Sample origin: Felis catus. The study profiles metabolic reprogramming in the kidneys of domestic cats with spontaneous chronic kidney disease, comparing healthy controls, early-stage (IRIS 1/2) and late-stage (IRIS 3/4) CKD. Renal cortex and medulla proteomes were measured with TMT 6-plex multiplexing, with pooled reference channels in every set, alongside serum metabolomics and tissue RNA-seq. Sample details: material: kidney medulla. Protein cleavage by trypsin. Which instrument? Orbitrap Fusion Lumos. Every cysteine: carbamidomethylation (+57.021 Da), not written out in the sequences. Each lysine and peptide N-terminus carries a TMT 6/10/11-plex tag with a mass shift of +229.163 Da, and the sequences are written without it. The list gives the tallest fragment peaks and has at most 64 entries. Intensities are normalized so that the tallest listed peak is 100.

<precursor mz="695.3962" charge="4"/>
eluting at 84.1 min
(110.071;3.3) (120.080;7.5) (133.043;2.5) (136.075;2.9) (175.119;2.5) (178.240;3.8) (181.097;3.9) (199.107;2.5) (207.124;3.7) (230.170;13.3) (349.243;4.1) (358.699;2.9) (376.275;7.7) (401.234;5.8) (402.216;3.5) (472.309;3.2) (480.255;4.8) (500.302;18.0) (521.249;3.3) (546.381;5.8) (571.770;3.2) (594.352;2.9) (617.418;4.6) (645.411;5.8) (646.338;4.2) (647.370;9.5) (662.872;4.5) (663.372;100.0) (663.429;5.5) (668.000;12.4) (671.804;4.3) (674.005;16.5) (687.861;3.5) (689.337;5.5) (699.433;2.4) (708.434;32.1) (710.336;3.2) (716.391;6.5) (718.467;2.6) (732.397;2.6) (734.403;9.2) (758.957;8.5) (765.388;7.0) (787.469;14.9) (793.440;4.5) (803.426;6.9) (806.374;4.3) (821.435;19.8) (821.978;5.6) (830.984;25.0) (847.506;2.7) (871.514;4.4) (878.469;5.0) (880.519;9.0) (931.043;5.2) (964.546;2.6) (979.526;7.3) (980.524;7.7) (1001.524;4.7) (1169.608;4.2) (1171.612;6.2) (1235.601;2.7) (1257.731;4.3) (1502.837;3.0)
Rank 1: GNVFSSPTVSGTPNKETAGLK [very strong, 99%]
Mods: only the fixed ones
Formula: C114[13C]12H207N28[15N]3O38
Calculated mass: 2777.5532 Da
Error: +0.9 ppm
Intensity explained: 48%
Protein match: Caldesmon 1 (CALD1, A0ABI7WYJ1)
Measured neutral mass: 2777.556 Da
Ion assignments:
* 376.275 = y_1 +K
* 546.381 = y_3 +GL
* 617.418 = y_4 +A
* 718.467 = y_5 +T
* 847.506 = y_6 +E
* 708.434 = y_9 2+ +PNK
* 758.957 = y_10 2+ +T
* 787.469 = y_11 2+ +G
* 830.984 = y_12 2+ +S
* 880.519 = y_13 2+ +V
* 931.043 = y_14 2+ +T
* 401.234 = b_2 +GN
* 500.302 = b_3 +V
* 647.370 = b_4 +F
* 734.403 = b_5 +S
* 821.435 = b_6 +S
* 699.433 = y_9-H2O 2+
* 821.978 = y_12-H2O 2+
* 871.514 = y_13-H2O 2+
* 716.391 = b_5-H2O
* 803.426 = b_6-H2O
* 1001.524 = b_8-H2O
* 472.309 = a_3
* 793.440 = a_6
* 181.097 = int PT-H2O
* 199.107 = int PT
* 120.080 = imm(F)
* 230.170 = whole tag